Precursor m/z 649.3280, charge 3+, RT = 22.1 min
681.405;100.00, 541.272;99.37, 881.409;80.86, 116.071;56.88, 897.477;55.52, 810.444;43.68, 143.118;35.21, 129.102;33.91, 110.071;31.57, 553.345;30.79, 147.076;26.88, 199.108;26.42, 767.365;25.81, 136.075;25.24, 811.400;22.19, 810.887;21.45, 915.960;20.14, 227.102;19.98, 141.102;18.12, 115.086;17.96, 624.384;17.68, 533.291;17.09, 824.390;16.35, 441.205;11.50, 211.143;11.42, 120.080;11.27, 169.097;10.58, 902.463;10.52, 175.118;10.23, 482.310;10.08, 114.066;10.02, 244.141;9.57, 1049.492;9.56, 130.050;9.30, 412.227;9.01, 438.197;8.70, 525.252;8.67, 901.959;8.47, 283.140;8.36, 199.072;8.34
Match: RSPAEPEGGPASEGAARPLP [high, 99%]
Elemental formula: C82H132N26O29
Intensity explained: 74%
Bond coverage: 14 of 19
Organism: Homo sapiens
Precursor neutral mass: 1944.962 Da
Order not fixed by the main ion series: R1-S2, P3-A4, P6-E7, P10-A11, P18-L19
Peak annotations:
116.071  y1
141.102  int(PA-CO)
169.097  int(PA)
199.108  int(EP-CO)
211.143  y2-H2O
227.102  int(EP)
244.141  b2
283.140  int(GGPA)
412.227  b4
438.197  int(PEGGP)
441.205  b9^2
482.310  y4
525.252  b11^2
533.291  y11^2
541.272  b5
553.345  y5
624.384  y6
681.405  y7
767.365  b7
810.444  y8
810.887  b17^2
824.390  b8
881.409  b9
897.477  y9
915.960  b19^2
1049.492  b11

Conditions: This one is from Homo sapiens. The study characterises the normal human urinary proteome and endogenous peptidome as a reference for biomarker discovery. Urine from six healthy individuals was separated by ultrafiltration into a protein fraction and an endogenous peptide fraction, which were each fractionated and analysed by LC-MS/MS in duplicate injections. The peptide ions were fragmented by HCD.